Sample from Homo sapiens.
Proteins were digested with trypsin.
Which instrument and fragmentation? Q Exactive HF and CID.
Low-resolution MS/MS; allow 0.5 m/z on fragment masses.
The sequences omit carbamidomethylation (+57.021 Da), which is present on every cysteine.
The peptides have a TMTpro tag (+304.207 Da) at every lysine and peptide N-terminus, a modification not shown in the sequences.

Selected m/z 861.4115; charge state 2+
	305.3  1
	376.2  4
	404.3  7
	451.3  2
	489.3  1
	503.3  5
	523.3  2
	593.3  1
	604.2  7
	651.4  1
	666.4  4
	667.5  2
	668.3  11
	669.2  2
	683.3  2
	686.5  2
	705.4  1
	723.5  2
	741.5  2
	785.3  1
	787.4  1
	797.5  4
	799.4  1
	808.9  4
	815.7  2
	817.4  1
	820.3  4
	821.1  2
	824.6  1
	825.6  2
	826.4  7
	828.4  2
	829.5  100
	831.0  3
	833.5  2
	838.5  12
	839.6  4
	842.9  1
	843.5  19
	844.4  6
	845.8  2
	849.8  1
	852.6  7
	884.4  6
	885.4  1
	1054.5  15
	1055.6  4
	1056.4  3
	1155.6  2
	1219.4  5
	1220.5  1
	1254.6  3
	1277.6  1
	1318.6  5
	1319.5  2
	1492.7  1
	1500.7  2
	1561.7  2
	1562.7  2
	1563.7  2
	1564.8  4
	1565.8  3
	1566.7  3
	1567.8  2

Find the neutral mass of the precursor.
1720.808 Da, from (m/z − 1.00728) × 2.

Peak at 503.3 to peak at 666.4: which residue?
Between the peaks lies a gap of 163.1, matching tyrosine (Y), for which the residue mass is 163.1.

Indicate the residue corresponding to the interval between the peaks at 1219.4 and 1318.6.
Observed difference: 99.2. Matching residue: valine (V). Residue mass: 99.1.

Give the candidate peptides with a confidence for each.
VVYGDTDSVM[Oxidation]CR
How sure: 99%

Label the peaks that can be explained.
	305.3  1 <unknown>
	376.2  4 <a_1+>
	404.3  7 <b_1+>
	451.3  2 <unknown>
	489.3  1 <unknown>
	503.3  5 <b_2+>
	523.3  2 <unknown>
	593.3  1 <unknown>
	604.2  7 <unknown>
	651.4  1 <unknown>
	666.4  4 <b_3+>
	667.5  2 <b_3+ isotope>
	668.3  11 <y_5+>
	669.2  2 <y_5+ isotope>
	683.3  2 <unknown>
	686.5  2 <unknown>
	705.4  1 <unknown>
	723.5  2 <b_4+>
	741.5  2 <unknown>
	785.3  1 <unknown>
	787.4  1 <unknown>
	797.5  4 <unknown>
	799.4  1 <unknown>
	808.9  4 <unknown>
	815.7  2 <unknown>
	817.4  1 <unknown>
	820.3  4 <b_5-H2O+>
	821.1  2 <unknown>
	824.6  1 <unknown>
	825.6  2 <unknown>
	826.4  7 <unknown>
	828.4  2 <unknown>
	829.5  100 <unknown>
	831.0  3 <unknown>
	833.5  2 <unknown>
	838.5  12 <b_5+>
	839.6  4 <b_5+ isotope>
	842.9  1 <unknown>
	843.5  19 <unknown>
	844.4  6 <unknown>
	845.8  2 <unknown>
	849.8  1 <unknown>
	852.6  7 <p-H2O++>
	884.4  6 <y_7+>
	885.4  1 <y_7+ isotope>
	1054.5  15 <b_7+>
	1055.6  4 <b_7+ isotope>
	1056.4  3 <unknown>
	1155.6  2 <unknown>
	1219.4  5 <y_10+>
	1220.5  1 <y_10+ isotope>
	1254.6  3 <unknown>
	1277.6  1 <unknown>
	1318.6  5 <y_11+>
	1319.5  2 <y_11+ isotope>
	1492.7  1 <unknown>
	1500.7  2 <unknown>
	1561.7  2 <unknown>
	1562.7  2 <unknown>
	1563.7  2 <unknown>
	1564.8  4 <unknown>
	1565.8  3 <unknown>
	1566.7  3 <unknown>
	1567.8  2 <unknown>

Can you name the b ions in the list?
b1, b2, b3, b4, b5 and b7.

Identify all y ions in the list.
y5, y7, y10 and y11.

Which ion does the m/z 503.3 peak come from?
Ion: b_2+. m/z: 503.3. Corresponds to the first 2 residues (VV), charge 1+.

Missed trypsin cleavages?
No.